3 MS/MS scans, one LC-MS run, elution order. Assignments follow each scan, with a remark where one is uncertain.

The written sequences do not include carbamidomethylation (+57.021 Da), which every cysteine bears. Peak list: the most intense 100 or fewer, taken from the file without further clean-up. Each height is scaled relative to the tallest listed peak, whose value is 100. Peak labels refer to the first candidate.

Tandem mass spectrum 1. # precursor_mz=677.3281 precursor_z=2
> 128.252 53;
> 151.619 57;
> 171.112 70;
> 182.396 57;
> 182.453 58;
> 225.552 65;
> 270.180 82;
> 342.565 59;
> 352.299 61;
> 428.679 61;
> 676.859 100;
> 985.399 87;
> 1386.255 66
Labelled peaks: 985.40 [y9]; 171.11 [b2]; 270.18 [b3]
Shortlist:
1) IGVVYSGM(+15.99)GPDSR: 65%

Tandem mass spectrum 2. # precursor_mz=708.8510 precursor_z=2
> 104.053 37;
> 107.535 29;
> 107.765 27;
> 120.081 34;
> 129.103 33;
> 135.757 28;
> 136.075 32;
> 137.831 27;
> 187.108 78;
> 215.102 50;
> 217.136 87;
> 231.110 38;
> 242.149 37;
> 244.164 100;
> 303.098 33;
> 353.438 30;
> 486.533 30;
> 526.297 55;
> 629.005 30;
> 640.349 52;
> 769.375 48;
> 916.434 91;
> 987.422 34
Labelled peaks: 244.16 [y2]; 526.30 [y5]; 640.35 [y6]; 769.38 [y7]; 916.43 [y8]; 129.10 [y1-H2O]; 217.14 [a2]; 242.15 [int. LQ]; 104.05 [immonium M]; 120.08 [immonium F]
Shortlist:
1) MLQQFENPANPK: 90%

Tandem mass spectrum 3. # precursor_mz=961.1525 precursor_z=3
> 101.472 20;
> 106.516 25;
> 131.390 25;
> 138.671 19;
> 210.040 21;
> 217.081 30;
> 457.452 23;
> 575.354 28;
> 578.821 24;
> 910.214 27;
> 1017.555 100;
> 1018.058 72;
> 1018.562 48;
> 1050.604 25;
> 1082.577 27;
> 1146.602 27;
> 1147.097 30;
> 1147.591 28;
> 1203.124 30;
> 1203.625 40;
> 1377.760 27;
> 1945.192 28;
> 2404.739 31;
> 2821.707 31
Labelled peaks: 575.35 [y5]; 1017.56 [y18++]; 1146.60 [y20++]; 1203.12 [y21++]; 1018.06 [y18++ isotope]; 1018.56 [y18++ 2nd isotope]; 1147.10 [y20++ isotope]; 1147.59 [y20++ 2nd isotope]; 1203.63 [y21++ isotope]
Shortlist:
1) SGDSELEEPIAIRPTSETVMYPIFAK at M+1: 60%

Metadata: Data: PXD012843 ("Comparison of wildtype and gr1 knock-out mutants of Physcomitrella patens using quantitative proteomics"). Sample from Physcomitrium patens. Sample conditions: material: protonema; treatment: high light; time: 1 h; mixed genotypes: wild type background (plastid roGFP2 sensor line) and gr1 knockout. The protease used was trypsin. MS/MS on Q Exactive, fragmentation by HCD.